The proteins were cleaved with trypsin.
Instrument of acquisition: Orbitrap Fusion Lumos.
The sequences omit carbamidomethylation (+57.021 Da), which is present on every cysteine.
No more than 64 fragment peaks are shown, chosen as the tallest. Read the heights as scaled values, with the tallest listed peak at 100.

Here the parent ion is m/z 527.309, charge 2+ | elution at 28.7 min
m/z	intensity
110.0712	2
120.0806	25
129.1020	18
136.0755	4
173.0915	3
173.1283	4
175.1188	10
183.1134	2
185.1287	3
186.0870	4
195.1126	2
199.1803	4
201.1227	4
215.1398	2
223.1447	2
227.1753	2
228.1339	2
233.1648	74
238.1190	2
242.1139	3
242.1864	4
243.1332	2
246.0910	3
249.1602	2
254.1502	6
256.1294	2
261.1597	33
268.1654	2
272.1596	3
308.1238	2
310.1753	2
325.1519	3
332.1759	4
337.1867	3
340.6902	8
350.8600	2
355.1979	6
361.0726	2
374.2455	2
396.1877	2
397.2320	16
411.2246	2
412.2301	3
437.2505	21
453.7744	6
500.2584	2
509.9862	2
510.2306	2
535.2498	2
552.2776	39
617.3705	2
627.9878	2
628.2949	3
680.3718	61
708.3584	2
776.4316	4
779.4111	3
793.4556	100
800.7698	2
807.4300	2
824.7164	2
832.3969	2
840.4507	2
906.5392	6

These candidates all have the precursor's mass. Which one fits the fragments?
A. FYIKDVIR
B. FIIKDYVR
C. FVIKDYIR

Candidate B: FIIKDYVR.

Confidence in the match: 0.99
Interpreted peaks: 120.0806: imm F, 136.0755: imm Y, 175.1188: y1, 199.1803: int II-CO, 227.1753: int II, 233.1648: a2, 242.1864: int IK, 261.1597: b2, 332.1759: y5-NH3(2+), 340.6902: y5(2+), 374.2455: b3, 397.2320: y6(2+), 437.2505: y3, 453.7744: y7(2+), 535.2498: y4-NH3, 552.2776: y4, 617.3705: b5, 680.3718: y5, 776.4316: y6-NH3, 793.4556: y6, 906.5392: y7